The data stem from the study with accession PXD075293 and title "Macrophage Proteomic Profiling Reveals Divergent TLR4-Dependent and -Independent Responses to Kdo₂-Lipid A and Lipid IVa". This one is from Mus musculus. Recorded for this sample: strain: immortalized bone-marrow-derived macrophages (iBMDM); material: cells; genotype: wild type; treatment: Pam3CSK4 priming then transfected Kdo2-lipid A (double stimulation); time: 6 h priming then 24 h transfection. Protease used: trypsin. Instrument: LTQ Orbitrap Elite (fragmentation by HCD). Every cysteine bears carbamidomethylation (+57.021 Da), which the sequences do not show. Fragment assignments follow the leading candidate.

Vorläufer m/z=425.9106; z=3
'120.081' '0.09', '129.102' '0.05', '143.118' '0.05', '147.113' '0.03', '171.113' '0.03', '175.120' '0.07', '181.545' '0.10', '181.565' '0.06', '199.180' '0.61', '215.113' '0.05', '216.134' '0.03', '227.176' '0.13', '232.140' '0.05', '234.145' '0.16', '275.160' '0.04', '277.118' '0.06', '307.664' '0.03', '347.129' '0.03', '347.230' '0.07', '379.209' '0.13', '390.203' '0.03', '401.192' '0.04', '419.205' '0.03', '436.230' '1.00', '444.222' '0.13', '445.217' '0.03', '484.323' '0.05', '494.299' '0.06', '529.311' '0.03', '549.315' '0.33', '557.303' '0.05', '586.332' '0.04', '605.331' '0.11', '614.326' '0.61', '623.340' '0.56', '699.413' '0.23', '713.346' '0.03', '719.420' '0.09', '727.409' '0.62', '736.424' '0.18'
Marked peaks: y1 +R = 175.120, y2 +G = 232.140, y3 +F = 379.209, y4 +G = 436.230, y5 +I = 549.315, y5^2 = 275.160, y7 +GL = 719.420, b4 = 444.222, b5 +L = 557.303, b6 +G = 614.326, b6^2 = 307.664, b7 +L = 727.409, y2-NH3 = 215.113, y4-NH3 = 419.205, a5 = 529.311, a6 = 586.332, a7 = 699.413, int. LG-CO = 143.118, int. LG = 171.113, int. LI-CO = 199.180, int. LI = 227.176, F immonium = 120.081
Top hit: RGETLGLIGFGR
Estimated confidence: very high
Precursor error: +0.4 ppm
Matched intensity: 73%
Protein: C-terminal-binding protein 2 (Ctbp2, P56546)
Precursor neutral mass: 1274.710 Da
Cleavage: one end was not made by the enzyme